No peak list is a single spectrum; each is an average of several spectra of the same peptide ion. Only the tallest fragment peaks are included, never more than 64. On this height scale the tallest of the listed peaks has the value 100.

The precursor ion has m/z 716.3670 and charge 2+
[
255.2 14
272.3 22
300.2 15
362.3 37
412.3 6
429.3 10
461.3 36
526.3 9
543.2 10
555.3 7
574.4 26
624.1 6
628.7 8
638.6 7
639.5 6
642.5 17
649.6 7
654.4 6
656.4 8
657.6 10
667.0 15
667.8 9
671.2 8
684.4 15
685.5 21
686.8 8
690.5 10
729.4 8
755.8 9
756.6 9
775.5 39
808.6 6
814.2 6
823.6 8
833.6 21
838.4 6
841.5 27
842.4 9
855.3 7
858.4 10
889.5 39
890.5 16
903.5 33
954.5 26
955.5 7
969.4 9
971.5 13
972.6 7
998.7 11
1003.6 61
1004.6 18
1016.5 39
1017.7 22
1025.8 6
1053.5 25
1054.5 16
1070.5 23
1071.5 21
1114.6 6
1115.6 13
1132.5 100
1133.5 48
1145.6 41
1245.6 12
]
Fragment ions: a2 = 272.3 | b2 = 300.2 | y3 = 362.3 | b3-NH3 = 412.3 | b3 = 429.3 | y4 = 461.3 | b4-NH3 = 526.3 | b4 = 543.2 | y5 = 574.4 | y6-H2O = 685.5 | b5 = 729.4 | b6-NH3 = 841.5 | b6-NH3 isotope = 842.4 | b6 = 858.4 | y7 = 889.5 | y7 isotope = 890.5 | b7-NH3 = 954.5 | b7-NH3 isotope = 955.5 | b7 = 971.5 | b7 isotope = 972.6 | y8 = 1003.6 | y8 isotope = 1004.6 | b8-NH3 = 1053.5 | b8-NH3 isotope = 1054.5 | b8 = 1070.5 | y9-H2O = 1114.6 | y9-NH3 = 1115.6 | y9 = 1132.5 | y9 isotope = 1133.5 | y10 = 1245.6
Peptide call: WLENWEIVSQK - almost certain
Mods: none
Bond coverage: 8 of 10
Organism: Schizosaccharomyces pombe
Order not shown by the fragments: S9-K11

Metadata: The sample was sourced from Schizosaccharomyces pombe. Fragmentation method: CID. Fragment tolerance: 0.5 m/z.